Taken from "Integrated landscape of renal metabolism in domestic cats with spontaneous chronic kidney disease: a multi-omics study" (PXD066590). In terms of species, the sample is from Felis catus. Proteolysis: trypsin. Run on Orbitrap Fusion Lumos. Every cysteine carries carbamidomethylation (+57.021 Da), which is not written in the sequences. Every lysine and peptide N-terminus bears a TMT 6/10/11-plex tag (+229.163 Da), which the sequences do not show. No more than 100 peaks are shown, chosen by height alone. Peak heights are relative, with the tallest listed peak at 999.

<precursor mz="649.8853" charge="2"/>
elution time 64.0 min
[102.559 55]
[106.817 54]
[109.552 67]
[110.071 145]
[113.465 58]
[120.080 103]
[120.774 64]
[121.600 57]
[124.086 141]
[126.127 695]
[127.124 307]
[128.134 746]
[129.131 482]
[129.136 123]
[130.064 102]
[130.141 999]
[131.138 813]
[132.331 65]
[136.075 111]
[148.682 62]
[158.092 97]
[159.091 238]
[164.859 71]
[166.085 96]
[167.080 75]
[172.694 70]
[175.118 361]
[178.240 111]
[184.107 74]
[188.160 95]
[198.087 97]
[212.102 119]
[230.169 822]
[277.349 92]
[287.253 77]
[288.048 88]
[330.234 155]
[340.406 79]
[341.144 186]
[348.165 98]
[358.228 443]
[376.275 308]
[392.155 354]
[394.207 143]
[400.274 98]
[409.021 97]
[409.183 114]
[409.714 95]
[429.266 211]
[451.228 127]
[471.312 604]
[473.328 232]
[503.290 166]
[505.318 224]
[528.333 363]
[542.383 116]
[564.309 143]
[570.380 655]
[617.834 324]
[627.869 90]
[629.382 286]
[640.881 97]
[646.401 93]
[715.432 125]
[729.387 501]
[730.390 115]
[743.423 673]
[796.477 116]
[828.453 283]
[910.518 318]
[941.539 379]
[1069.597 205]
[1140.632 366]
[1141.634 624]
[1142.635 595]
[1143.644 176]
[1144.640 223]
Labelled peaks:
175.118  y1
503.290  y4
729.387  y6
828.453  y7
941.539  y8
358.228  b1
471.312  b2
570.380  b3
796.477  b5
910.518  b6
158.092  y1-NH3
330.234  a1
542.383  a3
640.881  p-H2O^2+
341.144  internal-PEN
230.169  intact tag
126.127  tag reporter
127.124  tag reporter
128.134  tag reporter
129.131  tag reporter
129.136  tag reporter
130.141  tag reporter
131.138  tag reporter
730.390  y6 isotope
Proposed peptide: QLVPENLTR
Estimated probability: 0.99
Formula: C54[13C]4H100N15[15N]O17
Calculated monoisotopic mass: 1297.7557 Da
Precursor mass error: +0.3 ppm
Explained intensity: 52%
Neutral mass: 1297.756 Da